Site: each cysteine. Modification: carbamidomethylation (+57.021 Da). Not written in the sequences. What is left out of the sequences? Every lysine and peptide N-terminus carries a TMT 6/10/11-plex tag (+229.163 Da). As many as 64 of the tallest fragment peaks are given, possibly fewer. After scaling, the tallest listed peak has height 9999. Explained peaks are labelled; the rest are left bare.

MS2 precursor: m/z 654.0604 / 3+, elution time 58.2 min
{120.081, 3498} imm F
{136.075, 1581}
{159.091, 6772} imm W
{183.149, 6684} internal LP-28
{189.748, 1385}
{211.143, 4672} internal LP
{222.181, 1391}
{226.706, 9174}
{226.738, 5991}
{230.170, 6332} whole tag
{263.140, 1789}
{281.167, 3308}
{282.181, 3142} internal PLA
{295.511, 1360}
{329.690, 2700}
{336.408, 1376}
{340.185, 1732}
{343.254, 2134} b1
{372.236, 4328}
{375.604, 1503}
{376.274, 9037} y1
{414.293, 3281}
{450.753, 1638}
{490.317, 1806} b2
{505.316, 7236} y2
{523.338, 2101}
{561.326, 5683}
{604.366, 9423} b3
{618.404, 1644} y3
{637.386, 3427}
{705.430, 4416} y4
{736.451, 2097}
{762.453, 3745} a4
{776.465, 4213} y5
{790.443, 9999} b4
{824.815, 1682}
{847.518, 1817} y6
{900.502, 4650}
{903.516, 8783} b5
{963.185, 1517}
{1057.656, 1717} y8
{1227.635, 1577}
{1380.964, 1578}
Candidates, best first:
- LFNWLPLAASIEK, probability 0.99
Elemental formula: C89[13C]8H152N18[15N]2O22
Calculated monoisotopic mass: 1959.1599 Da
Mass error: -0.3 ppm
Share of listed intensity explained: 59%
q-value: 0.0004
Observed mass: 1959.159 Da
Order not shown by the fragments: P6-L7

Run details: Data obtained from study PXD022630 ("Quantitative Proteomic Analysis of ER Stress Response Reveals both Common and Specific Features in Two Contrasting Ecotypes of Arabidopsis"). The material is from Arabidopsis thaliana. Sample conditions: material: whole seedlings. Digestion enzyme: trypsin. Fragmentation was carried out by HCD, with Q Exactive as the instrument.